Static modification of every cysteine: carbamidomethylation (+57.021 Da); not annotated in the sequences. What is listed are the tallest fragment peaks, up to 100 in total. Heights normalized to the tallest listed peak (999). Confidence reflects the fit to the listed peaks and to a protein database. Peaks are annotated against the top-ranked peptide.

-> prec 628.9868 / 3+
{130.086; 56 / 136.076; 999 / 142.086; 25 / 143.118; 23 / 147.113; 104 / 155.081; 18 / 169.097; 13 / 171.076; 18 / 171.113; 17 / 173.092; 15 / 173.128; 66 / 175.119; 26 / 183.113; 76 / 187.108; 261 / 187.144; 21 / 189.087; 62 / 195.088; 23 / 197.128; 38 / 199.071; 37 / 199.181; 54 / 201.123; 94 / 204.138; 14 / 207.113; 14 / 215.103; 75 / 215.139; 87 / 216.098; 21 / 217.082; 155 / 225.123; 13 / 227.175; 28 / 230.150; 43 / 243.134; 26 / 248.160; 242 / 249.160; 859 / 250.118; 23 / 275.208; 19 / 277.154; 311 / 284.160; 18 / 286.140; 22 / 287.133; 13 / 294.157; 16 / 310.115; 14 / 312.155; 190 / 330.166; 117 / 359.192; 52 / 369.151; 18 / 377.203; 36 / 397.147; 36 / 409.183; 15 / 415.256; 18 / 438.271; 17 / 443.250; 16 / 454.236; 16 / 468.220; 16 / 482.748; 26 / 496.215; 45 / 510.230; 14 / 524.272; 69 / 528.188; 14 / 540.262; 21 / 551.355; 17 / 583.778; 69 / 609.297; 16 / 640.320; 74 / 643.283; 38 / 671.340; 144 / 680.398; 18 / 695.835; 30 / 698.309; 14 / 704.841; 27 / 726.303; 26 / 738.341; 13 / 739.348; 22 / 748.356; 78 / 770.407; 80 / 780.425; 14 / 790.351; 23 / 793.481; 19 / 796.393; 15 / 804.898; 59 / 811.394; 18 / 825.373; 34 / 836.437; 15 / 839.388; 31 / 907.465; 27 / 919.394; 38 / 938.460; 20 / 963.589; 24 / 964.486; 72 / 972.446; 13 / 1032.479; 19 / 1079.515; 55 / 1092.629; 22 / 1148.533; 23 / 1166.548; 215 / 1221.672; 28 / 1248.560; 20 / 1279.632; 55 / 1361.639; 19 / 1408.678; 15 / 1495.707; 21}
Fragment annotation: y1 +K 147.113 | y2 +T 248.160 | y3 +E 377.203 | y4 +F 524.272 | y5 +F 671.340 | y6 +V 770.407 | y7 +H 907.465 | y7^2+ 454.236 | y8 +G 964.486 | y8^2+ 482.748 | y9 +D 1079.515 | y9^2+ 540.262 | y10 +S 1166.548 | y10^2+ 583.778 | y11 +I 1279.632 | y11^2+ 640.320 | y12 +E 1408.678 | y12^2+ 704.841 | y13 +S 1495.707 | y13^2+ 748.356 | y14^2+ +L 804.898 | b2 +YL 277.154 | y1-NH3 130.086 | y2-H2O 230.150 | y3-H2O 359.192 | y10-H2O 1148.533 | y12-H2O^2+ 695.835 | y13-H2O^2+ 739.348 | a2 249.160 | int(LS-CO) 173.128 | int(LS-H2O) 183.113 | int(SE-CO) 189.087 | int(GH) 195.088 | int(SE-H2O) 199.071 | int(LL-CO) 199.181 | int(LS) 201.123 | int(EI-CO) 215.139 | int(SE) 217.082 | int(EI-H2O) 225.123 | int(LL) 227.175 | int(EI) 243.134 | int(GHV) 294.157 | int(DGH) 310.115 | int(LSE-H2O) 312.155 | int(LSE) 330.166 | int(SDGH) 397.147 | int(DGHV) 409.183 | int(LLSE) 443.250 | immonium Y 136.076
Likeliest peptide: YLLSEISDGHVFFETK - 0.99
Modified residues: none; Elemental formula: C88H129N19O27; Mass error: +4.3 ppm; Intensity explained: 79%; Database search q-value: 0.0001

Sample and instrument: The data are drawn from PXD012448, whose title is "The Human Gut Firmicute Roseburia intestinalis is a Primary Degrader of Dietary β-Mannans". Sample organism: Roseburia intestinalis L1-82. Sample conditions: strain: L1-82; genome: PRJNA30005; medium: YCFA with 0.5% glucose; time: mid-exponential phase. Cleavage enzyme: trypsin. The spectra come from Q Exactive, and fragmentation was by HCD.